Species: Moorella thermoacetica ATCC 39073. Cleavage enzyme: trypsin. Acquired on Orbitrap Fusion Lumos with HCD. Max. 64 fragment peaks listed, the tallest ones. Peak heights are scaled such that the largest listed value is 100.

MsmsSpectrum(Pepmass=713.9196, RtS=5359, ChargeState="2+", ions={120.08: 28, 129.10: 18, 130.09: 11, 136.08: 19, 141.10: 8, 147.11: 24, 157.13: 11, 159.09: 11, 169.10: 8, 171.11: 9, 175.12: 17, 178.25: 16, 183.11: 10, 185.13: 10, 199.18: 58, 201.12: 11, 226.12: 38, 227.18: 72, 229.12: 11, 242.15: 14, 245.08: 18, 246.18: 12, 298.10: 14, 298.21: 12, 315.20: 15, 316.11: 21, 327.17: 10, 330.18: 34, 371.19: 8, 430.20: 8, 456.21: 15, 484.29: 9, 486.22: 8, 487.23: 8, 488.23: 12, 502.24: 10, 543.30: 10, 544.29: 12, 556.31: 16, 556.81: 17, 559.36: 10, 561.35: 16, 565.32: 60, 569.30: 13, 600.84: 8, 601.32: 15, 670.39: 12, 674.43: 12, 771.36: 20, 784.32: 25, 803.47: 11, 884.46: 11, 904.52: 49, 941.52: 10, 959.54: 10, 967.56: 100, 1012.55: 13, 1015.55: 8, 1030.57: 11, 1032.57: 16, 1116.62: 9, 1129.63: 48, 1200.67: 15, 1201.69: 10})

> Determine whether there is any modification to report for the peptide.
No modification to report.

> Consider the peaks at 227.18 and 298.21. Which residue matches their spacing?
Peak-to-peak difference 71.03; matches alanine (A), residue mass 71.04.

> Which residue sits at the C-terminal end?
Lysine, i.e. K.

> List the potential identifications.
ILAPQTEIMAIVK 99%

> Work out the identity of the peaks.
y1 147.11
y2 246.18
y5 561.35
y6 674.43
y7 803.47
y8 904.52
y9 1032.57
y10 1129.63
y10^2+ 565.32
y11 1200.67
y11^2+ 600.84
b2 227.18
b3 298.21
y1-H2O 129.10
y1-NH3 130.09
y9-NH3 1015.55
y10-H2O^2+ 556.31
y10-NH3^2+ 556.81
a2 199.18
int. PQT 327.17
int. PQTE 456.21